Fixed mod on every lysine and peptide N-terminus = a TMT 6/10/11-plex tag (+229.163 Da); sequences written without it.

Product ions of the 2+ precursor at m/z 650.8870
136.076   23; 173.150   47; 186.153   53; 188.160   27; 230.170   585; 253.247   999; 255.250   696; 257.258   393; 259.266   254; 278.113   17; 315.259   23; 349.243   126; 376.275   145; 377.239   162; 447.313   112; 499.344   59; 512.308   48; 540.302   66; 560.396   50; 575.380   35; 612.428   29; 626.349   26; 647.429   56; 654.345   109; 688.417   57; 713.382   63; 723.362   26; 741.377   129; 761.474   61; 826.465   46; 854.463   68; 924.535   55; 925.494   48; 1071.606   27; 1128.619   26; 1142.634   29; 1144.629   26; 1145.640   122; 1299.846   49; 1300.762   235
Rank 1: FYNSLAK - 99%
Modifications: only the fixed ones
Mass error: +0.1 ppm
Observed mass: 1299.759 Da
Residues the ladder does not order: none
Peaks accounted for:
136.076   23 [immonium Y]; 173.150   47 [?]; 186.153   53 [?]; 188.160   27 [?]; 230.170   585 [tag ion]; 253.247   999 [?]; 255.250   696 [?]; 257.258   393 [?]; 259.266   254 [?]; 278.113   17 [?]; 315.259   23 [?]; 349.243   126 [a1+]; 376.275   145 [y1+]; 377.239   162 [b1+]; 447.313   112 [y2+]; 499.344   59 [?]; 512.308   48 [a2+]; 540.302   66 [b2+]; 560.396   50 [y3+]; 575.380   35 [?]; 612.428   29 [?]; 626.349   26 [a3+]; 647.429   56 [y4+]; 654.345   109 [b3+]; 688.417   57 [?]; 713.382   63 [a4+]; 723.362   26 [b4-H2O+]; 741.377   129 [b4+]; 761.474   61 [y5+]; 826.465   46 [a5+]; 854.463   68 [b5+]; 924.535   55 [y6+]; 925.494   48 [b6+]; 1071.606   27 [?]; 1128.619   26 [?]; 1142.634   29 [?]; 1144.629   26 [?]; 1145.640   122 [?]; 1299.846   49 [?]; 1300.762   235 [precursor+]

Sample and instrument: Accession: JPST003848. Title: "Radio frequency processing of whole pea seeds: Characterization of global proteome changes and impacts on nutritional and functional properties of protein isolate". The analysed material came from Lathyrus oleraceus subsp. oleraceus. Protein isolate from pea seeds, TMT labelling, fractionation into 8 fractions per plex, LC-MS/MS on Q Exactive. Conditions of this sample: material: seed protein isolate. Proteolysis was carried out with trypsin. What were the spectra measured on? Q Exactive.